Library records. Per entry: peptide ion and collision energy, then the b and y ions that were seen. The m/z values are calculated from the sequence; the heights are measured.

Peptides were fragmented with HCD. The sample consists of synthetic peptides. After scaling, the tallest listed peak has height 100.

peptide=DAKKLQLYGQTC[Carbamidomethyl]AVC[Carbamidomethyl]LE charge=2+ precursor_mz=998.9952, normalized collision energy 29
#1 148.060 9% = y1
#2 187.071 2% = b2
#3 261.145 27% = y2
#4 315.166 6% = b3
#5 421.175 100% = y3
#6 443.261 18% = b4
#7 520.244 14% = y4
#8 556.345 31% = b5
#9 591.281 5% = y5
#10 684.404 34% = b6
#11 703.858 13% = b12^2+
#12 739.377 38% = b13^2+
#13 751.311 8% = y6
#14 788.911 42% = b14^2+
#15 797.488 44% = b7
#16 852.359 7% = y7
#17 868.927 45% = b15^2+
#18 905.963 4% = y15^2+
#19 925.469 37% = b16^2+
#20 941.482 10% = y16^2+
#21 960.551 45% = b8
#22 1017.573 8% = b9
#23 1037.439 9% = y9
#24 1145.631 20% = b10
#25 1200.502 8% = y10
#26 1246.679 8% = b11
#27 1406.710 4% = b12
#28 1477.747 8% = b13
#29 1576.815 10% = b14

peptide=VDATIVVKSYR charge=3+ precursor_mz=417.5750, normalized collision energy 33
#1 175.119 23% = y1
#2 215.103 13% = b2
#3 277.158 4% = y4^2+
#4 326.692 7% = y5^2+
#5 376.227 15% = y6^2+
#6 425.214 23% = y3
#7 432.769 20% = y7^2+
#8 483.293 14% = y8^2+
#9 500.271 4% = b5
#10 518.811 7% = y9^2+
#11 553.309 42% = y4
#12 576.325 4% = y10^2+
#13 652.378 77% = y5
#14 751.446 100% = y6
#15 864.530 25% = y7
#16 965.578 7% = y8

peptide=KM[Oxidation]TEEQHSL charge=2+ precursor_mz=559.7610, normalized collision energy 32
#1 110.071 100% = imm(H)
#2 132.102 6% = y1
#3 219.134 22% = y2
#4 276.138 15% = b2
#5 356.193 48% = y3
#6 450.698 36% = b7^2+
#7 484.251 8% = y4
#8 494.214 25% = b8^2+
#9 613.294 7% = y5
#10 635.271 12% = b5
#11 742.337 11% = y6
#12 763.329 50% = b6
#13 843.384 51% = y7
#14 900.388 15% = b7
#15 990.420 28% = y8

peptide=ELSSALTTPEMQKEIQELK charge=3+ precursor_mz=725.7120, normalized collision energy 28
#1 147.113 8% = y1
#2 243.134 24% = b2
#3 260.197 10% = y2
#4 488.235 3% = b5
#5 601.319 3% = b6
#6 686.861 81% = y11^2+
#7 737.385 43% = y12^2+
#8 787.908 94% = y13^2+
#9 844.450 82% = y14^2+
#10 879.969 40% = y15^2+
#11 923.485 34% = y16^2+
#12 958.469 5% = b17^2+
#13 967.001 100% = y17^2+
#14 1372.714 19% = y11

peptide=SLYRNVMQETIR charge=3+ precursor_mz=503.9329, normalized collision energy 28
#1 175.119 12% = y1
#2 201.123 17% = b2
#3 323.680 2% = y5^2+
#4 367.203 7% = b6^2+
#5 389.251 14% = y3
#6 495.755 37% = y8^2+
#7 518.293 38% = y4
#8 573.806 3% = y9^2+
#9 634.331 22% = b5
#10 646.352 68% = y5
#11 655.338 100% = y10^2+
#12 733.399 52% = b6
#13 777.392 17% = y6
#14 864.440 16% = b7

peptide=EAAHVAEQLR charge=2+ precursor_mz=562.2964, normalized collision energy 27
#1 175.119 8% = y1
#2 201.087 7% = b2
#3 272.124 2% = b3
#4 288.203 3% = y2
#5 409.183 35% = b4
#6 416.262 10% = y3
#7 426.738 75% = y7^2+
#8 462.257 42% = y8^2+
#9 497.775 17% = y9^2+
#10 508.251 30% = b5
#11 545.304 17% = y4
#12 579.289 6% = b6
#13 616.341 100% = y5
#14 708.331 4% = b7
#15 715.410 79% = y6
#16 836.390 3% = b8
#17 852.469 23% = y7
#18 923.506 10% = y8
#19 949.474 3% = b9

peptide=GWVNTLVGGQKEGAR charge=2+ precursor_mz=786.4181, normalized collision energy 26
#1 175.119 8% = y1
#2 244.108 55% = b2
#3 303.178 14% = y3
#4 343.176 15% = b3
#5 432.220 7% = y4
#6 457.219 2% = b4
#7 507.788 3% = y10^2+
#8 558.267 3% = b5
#9 560.315 8% = y5
#10 615.333 32% = y12^2+
#11 664.868 47% = y13^2+
#12 671.351 10% = b6
#13 688.374 3% = y6
#14 745.395 14% = y7
#15 770.420 10% = b7
#16 802.417 100% = y8
#17 901.485 74% = y9
#18 1014.569 40% = y10
#19 1115.617 20% = y11
#20 1229.660 30% = y12
#21 1269.659 3% = b12
#22 1328.728 6% = y13

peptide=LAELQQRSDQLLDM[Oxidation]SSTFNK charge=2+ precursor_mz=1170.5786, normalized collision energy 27
#1 261.156 2% = y2
#2 314.171 1% = b3
#3 408.224 1% = y3
#4 509.272 1% = y4
#5 596.304 1% = y5
#6 641.841 1% = b11^2+
#7 683.336 1% = y6
#8 830.371 3% = y7
#9 839.473 1% = b7
#10 872.930 1% = b15^2+
#11 945.398 1% = y8
#12 1013.997 1% = y17^2+
#13 1041.532 4% = b9
#14 1058.482 1% = y9
#15 1078.518 1% = y18^2+
#16 1097.526 1% = b19^2+
#17 1114.037 1% = y19^2+
#18 1169.591 1% = b10
#19 1171.566 100% = y10
#20 1282.675 1% = b11
#21 1299.625 1% = y11
#22 1395.759 2% = b12
#23 1510.786 4% = b13
#24 1657.785 1% = y14
#25 1657.821 1% = b14
#26 1744.853 1% = b15